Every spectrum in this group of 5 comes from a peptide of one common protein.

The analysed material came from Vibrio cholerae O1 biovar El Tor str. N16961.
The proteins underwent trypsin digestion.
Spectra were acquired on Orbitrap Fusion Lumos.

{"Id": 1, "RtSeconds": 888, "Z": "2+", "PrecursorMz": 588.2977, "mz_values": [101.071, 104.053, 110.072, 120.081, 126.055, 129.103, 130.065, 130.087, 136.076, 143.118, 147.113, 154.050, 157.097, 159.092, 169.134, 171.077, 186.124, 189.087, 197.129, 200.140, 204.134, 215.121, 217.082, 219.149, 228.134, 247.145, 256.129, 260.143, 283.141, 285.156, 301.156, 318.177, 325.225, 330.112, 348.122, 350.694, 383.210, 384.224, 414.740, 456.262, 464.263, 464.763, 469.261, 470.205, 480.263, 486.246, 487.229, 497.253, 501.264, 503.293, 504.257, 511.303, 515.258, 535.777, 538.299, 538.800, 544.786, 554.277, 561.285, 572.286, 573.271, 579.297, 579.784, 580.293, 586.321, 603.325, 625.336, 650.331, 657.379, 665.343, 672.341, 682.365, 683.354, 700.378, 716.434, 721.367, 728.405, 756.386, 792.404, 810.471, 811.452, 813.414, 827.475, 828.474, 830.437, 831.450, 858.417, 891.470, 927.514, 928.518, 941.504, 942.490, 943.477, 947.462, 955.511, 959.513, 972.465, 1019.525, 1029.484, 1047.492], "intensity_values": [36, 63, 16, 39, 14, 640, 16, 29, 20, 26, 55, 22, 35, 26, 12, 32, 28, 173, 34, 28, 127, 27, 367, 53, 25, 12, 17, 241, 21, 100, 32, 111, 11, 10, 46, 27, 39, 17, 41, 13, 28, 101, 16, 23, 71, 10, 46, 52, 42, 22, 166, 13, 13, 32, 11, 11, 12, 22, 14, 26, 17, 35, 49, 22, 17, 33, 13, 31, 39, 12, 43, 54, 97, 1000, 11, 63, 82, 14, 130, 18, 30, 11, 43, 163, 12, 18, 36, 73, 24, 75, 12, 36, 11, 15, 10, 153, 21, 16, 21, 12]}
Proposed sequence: SEMKPVWNGK
Chance of being right: 0.99
Annotated peaks: y1 147.113, y2 204.134, y3 318.177, y4 504.257, y5 603.325, y6 700.378, y6^2 350.694, y7 828.474, y7^2 414.740, y8 959.513, y8^2 480.263, y9^2 544.786, b2 217.082, b3 348.122, b5 573.271, b6 672.341, b7 858.417, b8 972.465, b9 1029.484, y1-18 129.103, y1-17 130.087, y2-18 186.124, y4-18 486.246, y4-17 487.229, y6-17 683.354, y7-17 811.452, y8-17 942.490, y9-18^2 535.777, b3-18 330.112, a2 189.087, prec-18^2 579.297, prec-17^2 579.784, internal PV-28 169.134, internal PV 197.129, internal MK 260.143, internal KPV 325.225, internal PVW 383.210, internal MKPV 456.262, internal PVWN 497.253, internal KPVW 511.303, imm(M) 104.053, imm(W) 159.092
Likely co-fragmented peptide: GVQVAAM[Oxidation]TNLR [z=2] - b2 157.097, b3 285.156, b4 384.224, y4 503.293, y5 650.331, y6 721.367, y7 792.404, y8 891.470, y9 1019.525

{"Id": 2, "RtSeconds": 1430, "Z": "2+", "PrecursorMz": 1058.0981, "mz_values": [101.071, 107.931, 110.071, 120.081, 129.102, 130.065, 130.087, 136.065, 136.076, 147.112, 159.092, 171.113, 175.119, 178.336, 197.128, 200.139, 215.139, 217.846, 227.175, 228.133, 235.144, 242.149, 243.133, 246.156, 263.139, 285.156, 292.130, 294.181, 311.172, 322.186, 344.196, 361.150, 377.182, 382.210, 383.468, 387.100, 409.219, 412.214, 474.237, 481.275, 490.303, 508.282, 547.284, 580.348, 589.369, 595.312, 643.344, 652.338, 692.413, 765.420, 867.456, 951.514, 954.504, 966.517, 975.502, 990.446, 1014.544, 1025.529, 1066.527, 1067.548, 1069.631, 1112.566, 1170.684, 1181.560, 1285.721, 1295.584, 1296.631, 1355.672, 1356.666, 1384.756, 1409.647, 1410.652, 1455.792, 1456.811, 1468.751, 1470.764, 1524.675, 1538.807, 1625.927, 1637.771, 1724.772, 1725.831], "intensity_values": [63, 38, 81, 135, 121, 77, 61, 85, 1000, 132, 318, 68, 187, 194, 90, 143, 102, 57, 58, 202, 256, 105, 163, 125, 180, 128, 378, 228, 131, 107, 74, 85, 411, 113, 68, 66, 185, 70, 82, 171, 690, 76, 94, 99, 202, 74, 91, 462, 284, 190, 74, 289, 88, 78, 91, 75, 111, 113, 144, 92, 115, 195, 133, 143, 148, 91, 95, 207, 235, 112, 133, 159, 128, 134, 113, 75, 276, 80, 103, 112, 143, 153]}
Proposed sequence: YVNIGIAVDTPNGLVVPVFK
Chance of being right: 0.99
Annotated peaks: y1 147.112, y2 294.181, y4 490.303, y5 589.369, y10 1069.631, y11 1170.684, y12 1285.721, y16 1625.927, b2 263.139, b3 377.182, b5 547.284, y1-18 129.102, y1-17 130.087, b6-17 643.344, a2 235.144, internal GIA 242.149, internal NIG 285.156, internal PVF 344.196, internal PNGL 382.210, internal PNGLV 481.275, internal PNGLVV 580.348, imm(F) 120.081, imm(Y) 136.076
Likely co-fragmented peptide: AGYVSIDNNDDWLGSVYAR [z=2] - y1 175.119, y2 246.156, b3 292.130, y3 409.219, y6 652.338, y7 765.420, y9 1066.527, y10 1181.560, y12 1409.647, y13 1524.675

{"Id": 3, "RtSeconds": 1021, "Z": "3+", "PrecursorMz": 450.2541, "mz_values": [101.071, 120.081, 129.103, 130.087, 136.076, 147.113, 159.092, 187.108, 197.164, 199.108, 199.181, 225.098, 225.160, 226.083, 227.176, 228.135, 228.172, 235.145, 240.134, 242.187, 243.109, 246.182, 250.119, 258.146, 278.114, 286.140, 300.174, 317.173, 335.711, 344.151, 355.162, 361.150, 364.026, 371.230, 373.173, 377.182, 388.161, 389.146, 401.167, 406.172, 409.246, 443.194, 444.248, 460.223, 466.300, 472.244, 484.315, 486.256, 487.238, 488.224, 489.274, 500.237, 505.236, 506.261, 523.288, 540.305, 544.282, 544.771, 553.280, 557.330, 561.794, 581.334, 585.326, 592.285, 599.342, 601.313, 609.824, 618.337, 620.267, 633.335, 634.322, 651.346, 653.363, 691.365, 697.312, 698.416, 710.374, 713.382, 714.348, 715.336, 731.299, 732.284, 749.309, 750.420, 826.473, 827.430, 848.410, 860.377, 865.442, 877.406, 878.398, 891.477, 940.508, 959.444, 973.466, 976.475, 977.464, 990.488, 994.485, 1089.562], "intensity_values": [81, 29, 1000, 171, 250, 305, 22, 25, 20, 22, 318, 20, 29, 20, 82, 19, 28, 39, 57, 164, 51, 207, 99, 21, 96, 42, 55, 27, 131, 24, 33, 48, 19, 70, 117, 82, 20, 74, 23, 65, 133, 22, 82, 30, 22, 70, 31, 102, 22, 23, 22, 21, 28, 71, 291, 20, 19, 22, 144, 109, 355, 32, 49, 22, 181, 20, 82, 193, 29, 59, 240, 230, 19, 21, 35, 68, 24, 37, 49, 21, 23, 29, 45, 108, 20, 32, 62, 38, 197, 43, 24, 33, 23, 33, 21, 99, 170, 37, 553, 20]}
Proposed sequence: ILKEDVQNYVK
Chance of being right: 0.99
Annotated peaks: y1 147.113, y2 246.182, y3 409.246, y4 523.288, y5 651.346, y6 750.420, y7 865.442, y8 994.485, y9^2 561.794, y10^2 618.337, b2 227.176, b4 484.315, b5 599.342, b5^2 300.174, b6 698.416, b7 826.473, b8 940.508, y1-18 129.103, y1-17 130.087, y2-18 228.172, y4-17 506.261, y5-17 634.322, y7-17 848.410, y8-18 976.475, y8-17 977.464, y9-17^2 553.280, y10-17^2 609.824, b4-18 466.300, b5-18 581.334, a2 199.181, prec-18^3 444.248, internal VQ 228.135, internal KE-18 240.134, internal LK 242.187, internal QN 243.109, internal NY-28 250.119, internal KE 258.146, internal NY 278.114, internal KED-18 355.162, internal LKE 371.230, internal KED 373.173, internal NYV 377.182, internal QNY 406.172, internal KEDV 472.244, internal LKED 486.256, imm(Q) 101.071, imm(Y) 136.076

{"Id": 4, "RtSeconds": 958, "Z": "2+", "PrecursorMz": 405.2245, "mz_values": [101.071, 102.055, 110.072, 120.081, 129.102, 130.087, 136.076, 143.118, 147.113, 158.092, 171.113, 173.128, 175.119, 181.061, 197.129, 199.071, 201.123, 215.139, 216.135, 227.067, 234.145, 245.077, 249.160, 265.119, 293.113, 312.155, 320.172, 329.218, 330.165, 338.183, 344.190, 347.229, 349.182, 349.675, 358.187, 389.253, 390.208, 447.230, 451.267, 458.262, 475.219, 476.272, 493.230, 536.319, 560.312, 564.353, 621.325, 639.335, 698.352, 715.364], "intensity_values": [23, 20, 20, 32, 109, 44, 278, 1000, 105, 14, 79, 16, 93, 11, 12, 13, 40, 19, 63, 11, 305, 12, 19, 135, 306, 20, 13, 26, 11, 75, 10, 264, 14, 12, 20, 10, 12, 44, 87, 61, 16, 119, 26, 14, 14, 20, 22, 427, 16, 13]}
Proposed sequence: GIYELSK
Chance of being right: 0.99
Annotated peaks: y1 147.113, y2 234.145, y3 347.229, y4 476.272, y5 639.335, y5^2 320.172, b2 171.113, y1-18 129.102, y1-17 130.087, y2-18 216.135, y3-18 329.218, y4-18 458.262, y5-18 621.325, a2 143.118, internal LS-28 173.128, internal LS 201.123, internal YE-28 265.119, internal YE 293.113, internal ELS-18 312.155, internal ELS 330.165, internal YELS 493.230, imm(E) 102.055, imm(Y) 136.076
Likely co-fragmented peptide: QGHGHVVIVQIGSQR [z=4] - y1 175.119, y3 390.208, y4 447.230, y5 560.312, b7 715.364

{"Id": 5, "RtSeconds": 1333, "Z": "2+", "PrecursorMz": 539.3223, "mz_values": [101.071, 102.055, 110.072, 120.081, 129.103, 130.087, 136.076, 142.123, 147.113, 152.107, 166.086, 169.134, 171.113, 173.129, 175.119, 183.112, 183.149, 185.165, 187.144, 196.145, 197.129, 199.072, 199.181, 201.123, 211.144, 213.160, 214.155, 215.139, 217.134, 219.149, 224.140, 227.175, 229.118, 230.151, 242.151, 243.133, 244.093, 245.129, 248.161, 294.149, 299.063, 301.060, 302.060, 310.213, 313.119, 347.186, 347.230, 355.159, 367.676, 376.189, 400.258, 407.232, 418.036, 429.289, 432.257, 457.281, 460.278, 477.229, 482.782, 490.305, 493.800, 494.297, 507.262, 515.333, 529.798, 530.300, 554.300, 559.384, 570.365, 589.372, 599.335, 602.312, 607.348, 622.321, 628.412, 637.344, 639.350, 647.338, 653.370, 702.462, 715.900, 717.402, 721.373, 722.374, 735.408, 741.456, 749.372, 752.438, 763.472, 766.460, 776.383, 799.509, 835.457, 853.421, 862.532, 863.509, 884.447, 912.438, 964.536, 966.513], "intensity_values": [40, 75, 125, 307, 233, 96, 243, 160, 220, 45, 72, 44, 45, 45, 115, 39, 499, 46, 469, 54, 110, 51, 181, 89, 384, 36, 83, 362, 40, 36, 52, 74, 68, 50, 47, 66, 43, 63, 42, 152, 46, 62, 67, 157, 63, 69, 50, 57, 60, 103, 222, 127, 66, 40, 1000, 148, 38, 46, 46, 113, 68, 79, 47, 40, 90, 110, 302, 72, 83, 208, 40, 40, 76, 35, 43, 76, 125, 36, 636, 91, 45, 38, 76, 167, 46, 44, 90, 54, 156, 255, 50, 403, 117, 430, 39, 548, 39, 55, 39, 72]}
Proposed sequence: ITPLVFIM[Oxidation]K
Chance of being right: 0.99
Annotated peaks: y1 147.113, y2 294.149, y3 407.232, y4 554.300, y5 653.370, y6 766.460, y7 863.509, y7^2 432.257, y8^2 482.782, b2 215.139, y1-18 129.103, y1-17 130.087, y2-64 230.151, y4-64 490.305, y5-64 589.372, y7-64 799.509, y7-64^2 400.258, b2-18 197.129, a2 187.144, internal PLV 310.213, internal PLVF 457.281, internal VFIM[Oxidation] 507.262, internal PLVFI 570.365, internal PLVFIM[Oxidation] 717.402, imm(F) 120.081

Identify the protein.
Acetyltransferase component of pyruvate dehydrogenase complex (VC_2413, Q9KPF5).

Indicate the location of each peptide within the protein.
ILKEDVQNYVK (356-366), ITPLVFIMK (462-470), YVNIGIAVDTPNGLVVPVFK (498-517), GIYELSK (523-529), SEMKPVWNGK (583-592).

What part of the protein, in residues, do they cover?
covered=57; length=635 residues; coverage=9%